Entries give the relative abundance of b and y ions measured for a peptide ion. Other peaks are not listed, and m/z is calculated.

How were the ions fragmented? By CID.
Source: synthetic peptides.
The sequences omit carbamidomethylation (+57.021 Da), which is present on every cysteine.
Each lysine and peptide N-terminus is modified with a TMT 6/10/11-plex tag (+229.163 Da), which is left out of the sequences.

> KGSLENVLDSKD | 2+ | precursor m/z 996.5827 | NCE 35
491.303 40 y2
544.329 40 b6++
578.335 749 y3
587.428 180 b1
593.863 20 b7++
644.450 40 b2
650.405 20 b8++
674.862 20 y10++
693.362 120 y4
703.372 20 y11++
707.919 130 b9++
731.482 50 b3
751.435 10 b10++
806.446 120 y5
844.566 70 b4
905.514 50 y6
930.064 539 b11++
973.608 240 b5
1019.557 150 y7
1087.651 140 b6
1148.600 50 y8
1186.720 150 b7
1261.684 50 y9
1299.804 130 b8
1348.716 40 y10
1405.737 180 y11
1414.831 999 b9
1501.863 50 b10

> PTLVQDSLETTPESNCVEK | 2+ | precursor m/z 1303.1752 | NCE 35
376.276 40 y1
428.271 70 b2
505.318 80 y2
541.355 210 b3
604.387 40 y3
640.423 250 b4
764.417 70 y4
768.482 170 b5
861.924 10 y13++
878.460 70 y5
883.509 789 b6
965.492 250 y6
970.541 190 b7
1083.625 190 b8
1094.535 40 y7
1191.588 999 y8
1212.667 410 b9
1292.635 20 y9
1313.715 100 b10
1393.683 300 y10
1414.763 170 b11
1522.726 190 y11
1635.810 70 y12
1640.858 70 b13
1722.842 460 y13
1727.890 20 b14
1837.869 80 y14
1841.933 20 b15
1965.927 60 y15

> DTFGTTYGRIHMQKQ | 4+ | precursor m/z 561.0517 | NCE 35
345.197 80 b1
382.220 100 y4++
409.571 10 y8+++
446.245 120 b2
450.750 40 y5++
463.926 160 y9+++
493.591 110 b11+++
497.608 350 y10+++
504.334 360 y2
507.292 30 y6++
531.291 230 y11+++
537.271 80 b12+++
550.298 280 y12+++
579.958 180 b13+++
585.342 40 y7++
593.313 150 b3
599.321 60 y13+++
613.853 599 y8++
614.812 280 b9++
632.393 200 y3
633.003 110 y14+++
650.335 280 b4
671.354 190 b10++
695.385 999 y9++
699.043 300 b14+++
739.883 739 b11++
745.909 460 y10++
751.382 130 b5
763.433 90 y4
796.432 110 y11++
805.403 120 b12++
824.943 130 y12++
852.430 80 b6
869.433 10 b13++

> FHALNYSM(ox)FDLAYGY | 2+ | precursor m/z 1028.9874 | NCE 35
377.239 10 b1
402.166 20 y3
514.298 40 b2
531.782 10 b7++
585.335 50 b3
586.287 20 y5
605.300 40 b8++
678.834 70 b9++
698.419 80 b4
792.890 430 b11++
812.462 90 b5
828.408 999 b12++
848.383 20 y7
909.940 120 b13++
938.451 140 b14++
975.525 150 b6
995.418 10 y8
1062.557 40 b7
1209.592 40 b8
1356.661 40 b9
1471.688 60 b10
1472.640 40 y12
1584.772 40 b11
1655.809 30 b12

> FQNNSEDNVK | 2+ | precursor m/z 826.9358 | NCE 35
376.276 380 y1
377.239 210 b1
475.344 100 y2
505.297 150 b2
589.387 999 y3
619.340 130 b3
704.414 200 y4
733.383 180 b4
833.457 30 y5
920.489 160 y6
949.458 190 b6
1034.532 120 y7
1064.485 999 b7
1148.574 150 y8
1178.528 170 b8
1276.633 110 y9
1277.596 270 b9

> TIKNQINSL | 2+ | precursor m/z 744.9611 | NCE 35
331.218 50 b1
444.302 60 b2
458.305 60 b4++
522.334 380 b5++
523.314 250 y7++
574.320 40 y5
578.876 400 b6++
579.856 370 y8++
635.898 999 b7++
679.414 689 b8++
688.362 410 y6
801.560 80 b3
915.603 40 b4
1043.661 50 b5
1045.620 100 y7
1156.745 70 b6
1158.704 70 y8

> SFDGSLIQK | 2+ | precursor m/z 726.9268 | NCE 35
317.202 60 b1
376.276 160 y1
464.271 50 b2
504.334 220 y2
579.298 999 b3
617.418 150 y3
636.319 60 b4
730.502 20 y4
817.534 50 y5
836.435 160 b6
874.556 939 y6
949.519 190 b7
989.583 100 y7
1077.578 120 b8
1136.651 80 y8

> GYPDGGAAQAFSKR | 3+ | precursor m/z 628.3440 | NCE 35
287.192 107 b1
310.208 11 y3++
383.742 21 y4++
419.261 32 y5++
450.255 290 b2
483.290 32 y6++
518.809 64 y7++
532.377 11 y2
554.327 11 y8++
582.838 11 y9++
611.349 999 y10++
619.409 32 y3
662.335 655 b4
668.862 21 y11++
717.389 730 y12++
719.356 21 b5
766.477 43 y4
776.378 118 b6
798.920 97 y13++
837.514 64 y5
847.415 150 b7
854.957 279 b13++
918.452 64 b8
965.573 21 y6
1036.610 21 y7
1046.510 21 b9
1117.548 21 b10
1221.690 11 y10

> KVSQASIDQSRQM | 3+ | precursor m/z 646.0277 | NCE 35
261.129 42 y4++
278.117 14 y2
294.218 125 b1++
343.752 180 b2++
387.268 361 b3++
434.218 55 y3
451.297 624 b4++
482.729 42 y8++
486.816 458 b5++
518.248 97 y9++
521.250 361 y4
530.332 999 b6++
582.277 97 y10++
586.874 333 b7++
587.428 472 b1
625.793 444 y11++
649.309 153 y5
686.497 55 b2
708.417 222 b9++
751.933 125 b10++
764.336 347 y6
773.529 83 b3
829.983 69 b11++
877.420 166 y7
894.012 28 b12++
901.587 42 b4
964.452 264 y8
972.624 42 b5
1035.489 194 y9
1059.656 55 b6
1163.547 55 y10
1250.579 83 y11
1349.648 42 y12

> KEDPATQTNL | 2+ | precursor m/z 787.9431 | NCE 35
347.193 20 y3
475.251 20 y4
500.297 60 b5++
550.821 50 b6++
576.299 30 y5
587.428 50 b1
614.851 320 b7++
665.374 170 b8++
716.471 100 b2
722.396 809 b9++
744.389 739 y7
831.498 999 b3
859.416 20 y8
999.588 80 b5
1100.635 40 b6
1228.694 40 b7
1329.741 10 b8

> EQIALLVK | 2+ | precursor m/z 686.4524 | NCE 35
359.213 440 b1
376.276 969 y1
475.344 809 y2
487.271 669 b2
588.428 799 y3
600.355 689 b3
671.393 749 b4
701.512 500 y4
772.549 999 y5
784.477 999 b5
885.633 410 y6
897.561 999 b6
996.629 769 b7
1013.692 500 y7

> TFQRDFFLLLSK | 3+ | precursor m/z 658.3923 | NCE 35
331.218 30 b1
376.276 262 y1
381.727 91 b4++
401.784 40 y5++
439.240 737 b5++
463.308 999 y2
478.286 50 b2
512.774 71 b6++
576.392 939 y3
586.309 404 b7++
606.345 81 b3
642.851 596 b8++
684.416 40 y9++
689.476 494 y4
699.393 818 b9++
748.445 61 y10++
755.935 525 b10++
799.451 151 b11++
802.560 172 y5
821.980 222 y11++
877.473 40 b5
949.628 50 y6
1024.541 20 b6
1096.697 151 y7
1171.610 50 b7
1211.724 30 y8
1284.694 81 b8
1397.778 71 b9
1510.862 40 b10

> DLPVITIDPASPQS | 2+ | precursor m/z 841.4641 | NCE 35
331.161 400 y3
345.197 20 b1
418.193 90 y4
458.281 40 b2
586.283 659 y6
654.402 350 b4
701.310 909 y7
767.486 549 b5
814.394 100 y8
868.534 90 b6
915.442 450 y9
981.618 999 b7
1028.526 350 y10
1096.645 859 b8
1224.647 50 y12
1264.735 160 b10
1351.767 679 b11

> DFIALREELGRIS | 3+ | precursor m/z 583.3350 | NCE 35
273.174 53 y5++
345.197 289 b1
432.257 237 y4
473.290 421 b6++
480.267 53 y8++
492.266 289 b2
536.809 79 y9++
537.811 210 b7++
545.341 578 y5
572.328 53 y10++
602.332 789 b8++
605.350 395 b3
628.870 79 y11++
658.874 500 b9++
674.383 263 y6
676.387 736 b4
687.385 447 b10++
702.404 999 y12++
765.435 53 b11++
789.471 263 b5
803.426 473 y7
821.978 26 b12++